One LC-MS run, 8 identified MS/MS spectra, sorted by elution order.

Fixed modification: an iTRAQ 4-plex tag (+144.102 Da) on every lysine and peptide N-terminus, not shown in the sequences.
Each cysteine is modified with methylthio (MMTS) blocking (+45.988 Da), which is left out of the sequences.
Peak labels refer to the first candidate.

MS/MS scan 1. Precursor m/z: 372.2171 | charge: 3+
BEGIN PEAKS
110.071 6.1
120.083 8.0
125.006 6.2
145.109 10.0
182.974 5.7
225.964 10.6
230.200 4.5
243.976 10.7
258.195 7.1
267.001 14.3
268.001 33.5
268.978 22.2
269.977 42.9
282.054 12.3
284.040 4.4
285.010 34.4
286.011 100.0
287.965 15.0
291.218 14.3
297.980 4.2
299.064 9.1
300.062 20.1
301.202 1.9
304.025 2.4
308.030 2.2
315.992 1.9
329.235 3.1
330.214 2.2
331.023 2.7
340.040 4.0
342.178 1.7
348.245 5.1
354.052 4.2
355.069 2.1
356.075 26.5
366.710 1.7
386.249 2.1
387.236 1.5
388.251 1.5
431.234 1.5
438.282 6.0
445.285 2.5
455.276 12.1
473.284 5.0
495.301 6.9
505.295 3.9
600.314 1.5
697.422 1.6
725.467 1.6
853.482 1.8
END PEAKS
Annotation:
m/z 291.218: y1 +K
m/z 438.282: y2 +F
m/z 495.301: y3 +G
m/z 258.195: b1 +I
m/z 329.235: b2 +A
m/z 386.249: b3 +G
m/z 473.284: b4 +S
m/z 455.276: b4-H2O
m/z 230.200: a1
m/z 120.083: imm F
m/z 145.109: tag ion
Interpretation: IAGSM(+15.99)GFK
P(correct): 90%
Also possible: none close
Chemical formula: C44[13C]6H83N11[15N]2O13S | Bond coverage: 7 of 7 | Taxon: Acidithiobacillus ferrooxidans | Residues whose order the peaks leave open: none

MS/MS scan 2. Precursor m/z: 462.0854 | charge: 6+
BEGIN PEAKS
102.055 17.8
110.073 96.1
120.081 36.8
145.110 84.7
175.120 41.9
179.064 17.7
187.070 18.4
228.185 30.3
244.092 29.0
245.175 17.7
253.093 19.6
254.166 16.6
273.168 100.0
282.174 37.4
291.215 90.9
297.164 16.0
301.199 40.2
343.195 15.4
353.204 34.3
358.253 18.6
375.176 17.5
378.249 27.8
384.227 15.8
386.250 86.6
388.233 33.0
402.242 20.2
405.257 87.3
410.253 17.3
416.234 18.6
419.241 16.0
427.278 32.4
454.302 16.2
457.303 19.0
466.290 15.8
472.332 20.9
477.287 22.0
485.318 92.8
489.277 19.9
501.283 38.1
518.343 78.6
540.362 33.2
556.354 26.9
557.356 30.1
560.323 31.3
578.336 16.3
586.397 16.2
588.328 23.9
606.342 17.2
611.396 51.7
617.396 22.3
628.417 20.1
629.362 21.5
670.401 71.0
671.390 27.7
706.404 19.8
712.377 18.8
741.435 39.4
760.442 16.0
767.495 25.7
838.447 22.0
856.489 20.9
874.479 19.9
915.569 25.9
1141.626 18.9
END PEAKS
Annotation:
m/z 175.120: y1 +R
m/z 628.417: y5
m/z 915.569: y8 +MGV
m/z 282.174: b1 +H
m/z 353.204: b2 +A
m/z 466.290: b3 +L
m/z 427.278: y3-NH3
m/z 540.362: y4-NH3
m/z 611.396: y5-NH3
m/z 767.495: y7-NH3
m/z 1141.626: y10-NH3
m/z 606.342: internal-EGFK
m/z 102.055: imm E
m/z 110.073: imm H
m/z 120.081: imm F
m/z 145.110: tag ion
Interpretation: HALEGFKTANHDQDMGVAIIRR
P(correct): 90%
Also possible: none close
Chemical formula: C114[13C]6H195N37[15N]2O34S | Bond coverage: 6 of 21 | Taxon: Acidithiobacillus ferrooxidans | Residues whose order the peaks leave open: E4-D14, M15-V17, A18-R21

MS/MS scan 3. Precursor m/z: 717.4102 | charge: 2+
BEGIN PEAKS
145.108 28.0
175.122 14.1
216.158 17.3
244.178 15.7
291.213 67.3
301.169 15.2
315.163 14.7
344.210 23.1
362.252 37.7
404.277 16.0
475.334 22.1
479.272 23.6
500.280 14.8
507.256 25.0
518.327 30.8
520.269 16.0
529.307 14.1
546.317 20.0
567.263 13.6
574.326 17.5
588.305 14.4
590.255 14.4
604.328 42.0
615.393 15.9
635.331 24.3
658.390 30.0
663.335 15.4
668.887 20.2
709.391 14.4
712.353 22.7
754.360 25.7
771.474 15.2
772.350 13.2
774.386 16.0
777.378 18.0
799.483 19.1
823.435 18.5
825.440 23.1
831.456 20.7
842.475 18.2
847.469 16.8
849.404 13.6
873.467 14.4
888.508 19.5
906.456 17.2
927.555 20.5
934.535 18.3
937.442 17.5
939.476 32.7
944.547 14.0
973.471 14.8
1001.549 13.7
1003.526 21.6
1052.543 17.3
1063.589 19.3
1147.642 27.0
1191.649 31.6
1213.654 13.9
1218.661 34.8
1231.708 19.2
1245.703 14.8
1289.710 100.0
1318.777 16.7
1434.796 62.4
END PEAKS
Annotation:
m/z 927.555: y8
m/z 1147.642: y10 +GY
m/z 574.326: y10++
m/z 1218.661: y11 +A
m/z 344.210: b3 +AAG
m/z 635.331: b5 +YQ
m/z 1318.777: b11
m/z 831.456: b7-H2O
m/z 944.547: b8-H2O
m/z 145.108: tag ion
Interpretation: AAGYQITLLSRP
P(correct): 90%
Also possible: none close
Chemical formula: C62[13C]3H108N17[15N]O18 | Bond coverage: 6 of 11 | Taxon: Acidithiobacillus ferrooxidans | Residues whose order the peaks leave open: I6-R11

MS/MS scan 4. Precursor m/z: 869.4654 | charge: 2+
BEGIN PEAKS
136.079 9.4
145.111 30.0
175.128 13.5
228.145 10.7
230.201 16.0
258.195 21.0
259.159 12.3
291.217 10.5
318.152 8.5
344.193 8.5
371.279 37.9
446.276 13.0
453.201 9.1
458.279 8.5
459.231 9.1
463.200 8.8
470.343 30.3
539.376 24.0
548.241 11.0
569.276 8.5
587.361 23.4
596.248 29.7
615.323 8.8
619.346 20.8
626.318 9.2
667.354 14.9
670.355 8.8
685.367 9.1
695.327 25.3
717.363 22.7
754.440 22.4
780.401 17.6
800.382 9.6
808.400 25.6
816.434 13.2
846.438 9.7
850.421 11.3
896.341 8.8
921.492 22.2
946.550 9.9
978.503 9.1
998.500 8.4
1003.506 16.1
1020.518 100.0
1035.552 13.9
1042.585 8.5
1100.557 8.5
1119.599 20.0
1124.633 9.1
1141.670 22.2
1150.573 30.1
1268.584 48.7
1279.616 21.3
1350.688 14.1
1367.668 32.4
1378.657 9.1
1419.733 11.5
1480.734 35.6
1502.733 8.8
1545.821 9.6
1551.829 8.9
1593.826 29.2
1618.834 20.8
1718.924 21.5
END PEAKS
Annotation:
m/z 1020.518: y9
m/z 1268.584: y11 +CV
m/z 1480.734: y13 +IV
m/z 258.195: b1 +I
m/z 371.279: b2 +I
m/z 470.343: b3 +V
m/z 619.346: b4 +C
m/z 1035.552: b8
m/z 685.367: y6-H2O
m/z 230.201: a1
m/z 136.079: imm Y
m/z 145.111: tag ion
Interpretation: IIVCVPYGATQVER
P(correct): 90%
Also possible: none close
Chemical formula: C74[13C]3H128N19[15N]O21S2 | Bond coverage: 6 of 13 | Taxon: Acidithiobacillus ferrooxidans | Residues whose order the peaks leave open: P6-G8, A9-R14

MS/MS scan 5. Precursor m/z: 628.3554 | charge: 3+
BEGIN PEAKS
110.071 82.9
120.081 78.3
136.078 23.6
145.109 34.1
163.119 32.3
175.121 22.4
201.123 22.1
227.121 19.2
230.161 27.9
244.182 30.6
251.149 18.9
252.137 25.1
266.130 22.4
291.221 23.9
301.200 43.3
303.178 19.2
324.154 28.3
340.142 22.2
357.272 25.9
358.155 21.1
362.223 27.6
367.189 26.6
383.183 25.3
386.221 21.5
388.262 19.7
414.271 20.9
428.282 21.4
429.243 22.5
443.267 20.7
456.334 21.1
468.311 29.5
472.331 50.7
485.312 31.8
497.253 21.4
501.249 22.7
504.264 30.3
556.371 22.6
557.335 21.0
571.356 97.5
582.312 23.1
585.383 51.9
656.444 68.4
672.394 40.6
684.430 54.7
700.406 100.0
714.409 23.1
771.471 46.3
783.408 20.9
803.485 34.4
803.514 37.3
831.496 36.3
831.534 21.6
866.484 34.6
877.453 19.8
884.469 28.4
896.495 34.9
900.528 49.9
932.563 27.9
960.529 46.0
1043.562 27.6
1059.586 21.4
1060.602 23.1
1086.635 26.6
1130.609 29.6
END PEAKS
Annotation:
m/z 175.121: y1 +R
m/z 472.331: y4 +AIL
m/z 656.444: y6 +AI
m/z 771.471: y7 +D
m/z 900.528: y8 +E
m/z 1086.635: y10 +SV
m/z 244.182: b1 +V
m/z 357.272: b2 +L
m/z 456.334: b3 +V
m/z 571.356: b4 +D
m/z 700.406: b5 +E
m/z 884.469: b7 +PS
m/z 866.484: b7-H2O
m/z 145.109: tag ion
Interpretation: VLVDEPSVEDAIAILR
P(correct): 99%
Also possible: none close
Chemical formula: C81[13C]3H143N20[15N]O27 | Bond coverage: 12 of 15 | Taxon: Acidithiobacillus ferrooxidans | Residues whose order the peaks leave open: A11-I12, A13-L15

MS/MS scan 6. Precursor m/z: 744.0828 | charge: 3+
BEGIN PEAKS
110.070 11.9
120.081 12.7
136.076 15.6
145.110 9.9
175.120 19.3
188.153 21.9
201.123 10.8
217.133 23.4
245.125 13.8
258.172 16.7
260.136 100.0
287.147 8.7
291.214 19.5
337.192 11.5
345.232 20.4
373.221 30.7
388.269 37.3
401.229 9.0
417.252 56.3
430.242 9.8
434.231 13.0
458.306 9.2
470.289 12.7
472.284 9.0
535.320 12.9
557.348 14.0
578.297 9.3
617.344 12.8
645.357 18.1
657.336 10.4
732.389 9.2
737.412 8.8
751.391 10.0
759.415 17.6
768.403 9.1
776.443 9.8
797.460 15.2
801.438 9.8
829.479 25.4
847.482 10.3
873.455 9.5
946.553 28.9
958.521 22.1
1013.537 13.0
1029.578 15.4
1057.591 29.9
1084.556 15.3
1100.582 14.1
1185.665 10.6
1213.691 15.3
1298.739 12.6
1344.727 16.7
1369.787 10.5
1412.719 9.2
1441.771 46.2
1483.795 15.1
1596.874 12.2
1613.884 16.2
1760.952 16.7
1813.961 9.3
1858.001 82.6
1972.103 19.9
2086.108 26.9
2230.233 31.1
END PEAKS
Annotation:
m/z 175.120: y1 +R
m/z 417.252: y3 +IE
m/z 645.357: y5 +LD
m/z 829.479: y7 +AL
m/z 958.521: y8 +E
m/z 1057.591: y9 +V
m/z 1213.691: y10 +R
m/z 1613.884: y14
m/z 1760.952: y15 +F
m/z 1858.001: y16 +P
m/z 260.136: b1 +D
m/z 373.221: b2 +I
m/z 617.344: b4 +PF
m/z 1813.961: b15
m/z 1483.795: y13-NH3
m/z 1596.874: y14-NH3
m/z 2230.233: precursor
m/z 120.081: imm F
m/z 145.110: tag ion
Interpretation: DIPFLATDRVEALLDIER
P(correct): 99%
Also possible: none close
Chemical formula: C97[13C]3H164N25[15N]O31 | Bond coverage: 11 of 17 | Residues whose order the peaks leave open: L5-D8, A12-L13, L14-D15, I16-E17

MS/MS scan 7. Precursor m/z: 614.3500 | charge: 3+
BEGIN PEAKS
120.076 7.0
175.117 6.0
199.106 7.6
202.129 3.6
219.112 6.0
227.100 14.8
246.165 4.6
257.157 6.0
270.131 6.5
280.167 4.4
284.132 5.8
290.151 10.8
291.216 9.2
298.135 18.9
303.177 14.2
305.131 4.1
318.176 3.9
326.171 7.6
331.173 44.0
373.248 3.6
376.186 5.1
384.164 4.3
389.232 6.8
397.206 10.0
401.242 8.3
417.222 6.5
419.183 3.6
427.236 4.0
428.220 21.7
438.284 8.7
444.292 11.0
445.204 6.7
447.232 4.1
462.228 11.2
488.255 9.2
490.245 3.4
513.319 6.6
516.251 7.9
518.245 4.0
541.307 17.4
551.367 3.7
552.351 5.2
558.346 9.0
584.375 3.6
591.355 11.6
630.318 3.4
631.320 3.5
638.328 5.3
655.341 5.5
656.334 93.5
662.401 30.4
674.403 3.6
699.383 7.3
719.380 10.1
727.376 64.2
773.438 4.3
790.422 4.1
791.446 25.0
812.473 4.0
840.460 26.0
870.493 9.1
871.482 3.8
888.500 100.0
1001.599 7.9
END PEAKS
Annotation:
m/z 175.117: y1 +R
m/z 444.292: y4 +AVV
m/z 591.355: y5 +F
m/z 662.401: y6 +A
m/z 791.446: y7 +E
m/z 888.500: y8 +P
m/z 202.129: b1 +G
m/z 331.173: b2 +E
m/z 428.220: b3 +P
m/z 541.307: b4 +L
m/z 656.334: b5 +D
m/z 727.376: b6 +A
m/z 840.460: b7 +L
m/z 257.157: y2-NH3
m/z 773.438: y7-H2O
m/z 870.493: y8-H2O
m/z 871.482: y8-NH3
m/z 638.328: b5-H2O
m/z 303.177: a2
m/z 699.383: a6
m/z 219.112: internal-AF
m/z 290.151: internal-AFA
m/z 326.171: internal-PLD
m/z 397.206: internal-PLDA
m/z 445.204: internal-PEAF
Interpretation: GEPLDALLPEAFAVVR
P(correct): 99%
Also possible: none close
Chemical formula: C82[13C]3H137N20[15N]O24 | Bond coverage: 13 of 15 | Taxon: Acidithiobacillus ferrooxidans | Residues whose order the peaks leave open: A13-V15

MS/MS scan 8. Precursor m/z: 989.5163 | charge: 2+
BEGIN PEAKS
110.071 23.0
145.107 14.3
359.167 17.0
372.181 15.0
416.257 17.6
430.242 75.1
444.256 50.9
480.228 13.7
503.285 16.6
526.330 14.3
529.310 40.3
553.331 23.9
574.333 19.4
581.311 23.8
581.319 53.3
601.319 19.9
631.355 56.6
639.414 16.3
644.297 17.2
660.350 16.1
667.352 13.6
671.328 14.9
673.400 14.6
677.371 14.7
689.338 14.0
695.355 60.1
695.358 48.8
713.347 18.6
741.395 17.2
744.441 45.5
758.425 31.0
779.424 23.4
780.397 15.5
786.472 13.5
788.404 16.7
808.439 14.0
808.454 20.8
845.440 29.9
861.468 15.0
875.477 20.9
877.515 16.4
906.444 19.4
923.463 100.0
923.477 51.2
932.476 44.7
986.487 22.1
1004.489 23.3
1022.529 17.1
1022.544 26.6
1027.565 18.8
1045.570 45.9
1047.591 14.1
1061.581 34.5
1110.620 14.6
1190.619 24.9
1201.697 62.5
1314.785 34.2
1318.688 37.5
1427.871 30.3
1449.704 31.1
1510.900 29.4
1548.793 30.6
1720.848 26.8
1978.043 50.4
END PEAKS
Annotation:
m/z 861.468: y8
m/z 1061.581: y10 +SI
m/z 1190.619: y11 +E
m/z 1318.688: y12 +Q
m/z 1449.704: y13 +M
m/z 1548.793: y14 +V
m/z 1720.848: y16 +GD
m/z 430.242: b3 +LGD
m/z 529.310: b4 +V
m/z 660.350: b5 +M
m/z 788.404: b6 +Q
m/z 1004.489: b8 +ES
m/z 986.487: b8-H2O
Interpretation: LGDVMQESIQAAMSVVR
P(correct): 99%
Also possible: none close
Chemical formula: C80[13C]3H144N23[15N]O27S2 | Bond coverage: 8 of 16 | Taxon: Acidithiobacillus ferrooxidans | Residues whose order the peaks leave open: G2-D3, Q10-R17

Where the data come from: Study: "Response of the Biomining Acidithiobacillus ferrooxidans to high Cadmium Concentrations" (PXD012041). Sample: Acidithiobacillus ferrooxidans ATCC 53993. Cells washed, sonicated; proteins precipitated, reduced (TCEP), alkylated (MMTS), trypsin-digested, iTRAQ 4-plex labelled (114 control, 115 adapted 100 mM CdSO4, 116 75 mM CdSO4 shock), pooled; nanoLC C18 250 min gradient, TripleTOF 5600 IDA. Sample conditions: strain: ATCC 53993; material: cells; itraq mix: control (114), adapted to 100 mM CdSO4 (115), 60 min shock in 75 mM CdSO4 (116). Proteins were cut into peptides with trypsin. The experiment used TripleTOF 5600 as its mass spectrometer.